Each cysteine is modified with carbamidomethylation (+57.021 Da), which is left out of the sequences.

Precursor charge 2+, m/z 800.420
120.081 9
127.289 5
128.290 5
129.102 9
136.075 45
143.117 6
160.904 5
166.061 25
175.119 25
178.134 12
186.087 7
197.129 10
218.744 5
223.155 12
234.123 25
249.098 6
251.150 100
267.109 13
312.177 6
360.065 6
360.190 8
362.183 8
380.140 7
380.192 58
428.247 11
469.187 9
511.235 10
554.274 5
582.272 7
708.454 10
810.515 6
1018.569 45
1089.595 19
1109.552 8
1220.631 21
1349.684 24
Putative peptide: LHEMAPSSLNFVVR
Est. probability: 90%
Mods: none; Formula: C71H114N20O20S; Matched intensity: 63%; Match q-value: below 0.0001; From protein: Small-conductance mechanosensitive channel (PMI2038, B4F0Y1); Precursor neutral mass: 1598.825 Da
Identified fragments: [(175.119, "y1"), (1018.569, "y9"), (1089.595, "y10"), (1220.631, "y11"), (1349.684, "y12"), (251.150, "b2"), (380.192, "b3"), (511.235, "b4"), (582.272, "b5"), (362.183, "b3-H2O"), (223.155, "a2"), (554.274, "a5"), (249.098, "internal HE-H2O"), (267.109, "internal HE"), (469.187, "internal HEMA"), (120.081, "imm. F")]

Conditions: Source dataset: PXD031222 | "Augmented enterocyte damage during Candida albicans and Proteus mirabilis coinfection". Species listed for the study: Candida albicans and Proteus mirabilis HI4320. Experimental condition: strain: HI4320; medium: KBM cell culture medium; treatment: none (unconditioned medium); time: 5 h. Digestion of the proteins employed trypsin. The data come from Q Exactive HF.